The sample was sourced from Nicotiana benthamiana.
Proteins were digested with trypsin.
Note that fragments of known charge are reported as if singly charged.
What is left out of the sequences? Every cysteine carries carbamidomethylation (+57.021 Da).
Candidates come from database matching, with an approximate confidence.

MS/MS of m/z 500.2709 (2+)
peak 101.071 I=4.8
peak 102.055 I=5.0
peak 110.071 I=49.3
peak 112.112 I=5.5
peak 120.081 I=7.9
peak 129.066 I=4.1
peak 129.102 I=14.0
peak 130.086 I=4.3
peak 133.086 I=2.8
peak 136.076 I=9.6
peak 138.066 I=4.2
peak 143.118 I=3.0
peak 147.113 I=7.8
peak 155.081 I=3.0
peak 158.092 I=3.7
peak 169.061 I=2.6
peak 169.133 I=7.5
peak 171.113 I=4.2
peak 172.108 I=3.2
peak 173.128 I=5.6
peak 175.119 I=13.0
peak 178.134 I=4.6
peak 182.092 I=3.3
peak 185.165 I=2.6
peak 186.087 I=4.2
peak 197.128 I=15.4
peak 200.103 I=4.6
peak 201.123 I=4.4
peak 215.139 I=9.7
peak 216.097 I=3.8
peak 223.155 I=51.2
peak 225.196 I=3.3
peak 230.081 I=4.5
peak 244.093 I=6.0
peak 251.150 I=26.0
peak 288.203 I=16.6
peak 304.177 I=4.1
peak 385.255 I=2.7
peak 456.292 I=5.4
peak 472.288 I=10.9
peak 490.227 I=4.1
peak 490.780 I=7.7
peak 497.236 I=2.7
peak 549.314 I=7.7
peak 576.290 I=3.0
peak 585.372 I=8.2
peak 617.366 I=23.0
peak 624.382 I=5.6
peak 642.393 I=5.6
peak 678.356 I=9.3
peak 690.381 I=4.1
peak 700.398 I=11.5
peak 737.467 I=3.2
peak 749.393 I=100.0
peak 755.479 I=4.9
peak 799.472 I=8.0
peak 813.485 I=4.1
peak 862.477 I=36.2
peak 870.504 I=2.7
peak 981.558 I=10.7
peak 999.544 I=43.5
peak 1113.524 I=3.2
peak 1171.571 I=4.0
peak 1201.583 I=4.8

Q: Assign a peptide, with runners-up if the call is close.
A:
#1 HIAELNFR (very high, 99%)

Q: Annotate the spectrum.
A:
175.119,y(1)+
549.314,y(4)+
749.393,y(6)+
862.477,y(7)+
251.150,b(2)+
678.356,b(6)+
158.092,y(1)-NH3+
304.177,b(3)-H2O+
223.155,a(2)+
102.055,immonium E
110.071,immonium H
120.081,immonium F

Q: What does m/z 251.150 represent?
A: The ion b(2)+ accounts for m/z 251.150: the first 2 residues (HI), charge 1+.

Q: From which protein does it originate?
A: Protein HGV2 (LOC104221802, A0A1U7WAI4, Nicotiana sylvestris), residues 272 to 279 (not unique: other genes encoding it, 1).

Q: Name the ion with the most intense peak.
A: m/z 749.393 is labelled y(6)+, which refers to the last 6 residues (AELNFR), charge 1+.